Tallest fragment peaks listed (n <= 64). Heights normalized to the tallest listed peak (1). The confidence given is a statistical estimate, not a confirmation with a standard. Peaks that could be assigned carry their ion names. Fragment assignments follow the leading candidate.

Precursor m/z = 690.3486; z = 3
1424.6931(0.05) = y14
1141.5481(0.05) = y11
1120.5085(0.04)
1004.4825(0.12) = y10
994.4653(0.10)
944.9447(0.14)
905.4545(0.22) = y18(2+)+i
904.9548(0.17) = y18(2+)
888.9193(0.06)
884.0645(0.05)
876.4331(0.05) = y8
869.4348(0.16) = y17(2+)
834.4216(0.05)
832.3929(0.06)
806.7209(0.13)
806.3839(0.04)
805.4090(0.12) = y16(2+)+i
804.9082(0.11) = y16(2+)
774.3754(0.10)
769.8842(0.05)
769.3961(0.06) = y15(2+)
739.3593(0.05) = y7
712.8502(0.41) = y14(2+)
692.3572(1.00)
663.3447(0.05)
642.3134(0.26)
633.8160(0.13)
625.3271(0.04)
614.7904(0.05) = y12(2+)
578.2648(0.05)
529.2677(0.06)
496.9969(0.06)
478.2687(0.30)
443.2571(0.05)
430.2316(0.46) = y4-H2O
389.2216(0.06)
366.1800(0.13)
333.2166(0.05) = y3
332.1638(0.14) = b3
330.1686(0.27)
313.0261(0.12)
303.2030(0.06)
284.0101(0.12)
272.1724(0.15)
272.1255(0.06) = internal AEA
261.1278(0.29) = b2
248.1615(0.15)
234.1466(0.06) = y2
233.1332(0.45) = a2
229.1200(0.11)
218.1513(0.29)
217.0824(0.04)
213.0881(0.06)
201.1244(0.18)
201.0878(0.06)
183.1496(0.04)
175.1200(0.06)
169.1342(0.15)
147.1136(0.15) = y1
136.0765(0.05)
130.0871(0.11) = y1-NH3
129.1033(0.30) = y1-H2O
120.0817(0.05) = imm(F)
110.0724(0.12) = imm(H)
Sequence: M[+15.9949]LAEALPVSHGAHFSGDVSK
Posterior probability: 99%
Calculated monoisotopic mass: 2068.0048 Da; Mass error: +9.3 ppm; Intensity explained: 44%; Bonds covered: 13 of 19; Source protein: Exportin-T (XPOT, O43592); Residues: 455-474; Species: Homo sapiens; Precursor neutral mass: 2068.024 Da

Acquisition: The sample was obtained from Homo sapiens. Fragmentation mode: HCD.